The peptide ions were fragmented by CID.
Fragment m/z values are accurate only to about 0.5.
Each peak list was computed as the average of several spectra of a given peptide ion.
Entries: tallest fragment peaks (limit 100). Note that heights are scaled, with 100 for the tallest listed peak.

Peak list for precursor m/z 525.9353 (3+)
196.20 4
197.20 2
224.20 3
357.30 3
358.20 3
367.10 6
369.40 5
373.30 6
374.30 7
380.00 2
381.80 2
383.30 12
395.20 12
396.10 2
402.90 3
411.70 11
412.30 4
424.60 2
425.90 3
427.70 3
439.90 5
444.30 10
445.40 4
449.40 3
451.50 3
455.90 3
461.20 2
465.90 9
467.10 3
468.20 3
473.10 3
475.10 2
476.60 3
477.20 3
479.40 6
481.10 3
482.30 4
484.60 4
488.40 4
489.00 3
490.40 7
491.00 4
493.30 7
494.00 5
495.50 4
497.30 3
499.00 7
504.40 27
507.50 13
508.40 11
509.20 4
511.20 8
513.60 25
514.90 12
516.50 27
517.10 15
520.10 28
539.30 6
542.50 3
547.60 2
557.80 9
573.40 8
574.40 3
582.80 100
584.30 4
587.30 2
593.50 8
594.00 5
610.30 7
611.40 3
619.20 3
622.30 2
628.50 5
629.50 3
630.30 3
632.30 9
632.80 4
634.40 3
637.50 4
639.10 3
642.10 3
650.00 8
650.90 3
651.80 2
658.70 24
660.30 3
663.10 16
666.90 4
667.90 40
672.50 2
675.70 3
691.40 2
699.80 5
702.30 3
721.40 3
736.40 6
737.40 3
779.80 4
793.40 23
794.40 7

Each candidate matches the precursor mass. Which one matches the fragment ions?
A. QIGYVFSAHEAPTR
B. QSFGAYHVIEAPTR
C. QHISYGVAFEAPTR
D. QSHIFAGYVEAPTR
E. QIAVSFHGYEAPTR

(E)
Matched b and y ions stand at 8 for A, 7 for B, 8 for C, 7 for D and 13 for E.

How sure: 99%
Assignments: 582.80: y10++, 667.90: y12++, 520.10: p-H2O+++, 793.40: y7, 395.20: b4-NH3, 411.70: b8-H2O++, 444.30: y4, 465.90: y8++, 557.80: b10-H2O++, 632.30: y11++, 573.40: y5, 794.40: y7 13C, 373.30: y3, 736.40: y6, 445.40: y4 13C, 412.30: b4, 574.40: y5 13C, 737.40: y6 13C, 396.10: b4-NH3 13C